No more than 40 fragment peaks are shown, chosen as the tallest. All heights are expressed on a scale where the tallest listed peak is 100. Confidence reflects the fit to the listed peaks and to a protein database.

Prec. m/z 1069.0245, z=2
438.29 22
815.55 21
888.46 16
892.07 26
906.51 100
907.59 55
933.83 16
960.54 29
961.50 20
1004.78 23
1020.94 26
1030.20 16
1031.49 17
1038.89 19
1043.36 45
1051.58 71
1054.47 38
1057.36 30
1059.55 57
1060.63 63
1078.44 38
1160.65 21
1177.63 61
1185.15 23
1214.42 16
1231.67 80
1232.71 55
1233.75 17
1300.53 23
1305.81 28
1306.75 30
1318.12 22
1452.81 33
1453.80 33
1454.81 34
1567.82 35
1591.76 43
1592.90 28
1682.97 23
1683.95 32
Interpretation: AGNLVDDFKVGDSSADNLTAK
Probability correct: 0.90
Alternative assignments: n/a
Monoisotopic mass: 2136.0335 Da
Intensity explained: 58%
Bond coverage: 8 of 20
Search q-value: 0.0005
Observed mass: 2136.034 Da
Assigned peaks: 438.29 -> b5-NH3; 815.55 -> b8-NH3; 888.46 -> y9-H2O; 906.51 -> y9; 907.59 -> y9 isotope; 960.54 -> b9; 961.50 -> b9 isotope; 1059.55 -> b10; 1078.44 -> y11; 1160.65 -> y12-NH3; 1177.63 -> y12; 1231.67 -> b12; 1232.71 -> b12 isotope; 1305.81 -> y13; 1452.81 -> y14; 1453.80 -> y14 isotope; 1567.82 -> y15; 1591.76 -> b16; 1592.90 -> b16 isotope; 1682.97 -> y16

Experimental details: Species listed for the study: Bathymodiolus thermophilus and Bathymodiolus azoricus. Sample conditions: material: gill tissue. Digestion of the proteins employed trypsin. Fragments were measured at unit resolution, so match them within 0.5 m/z.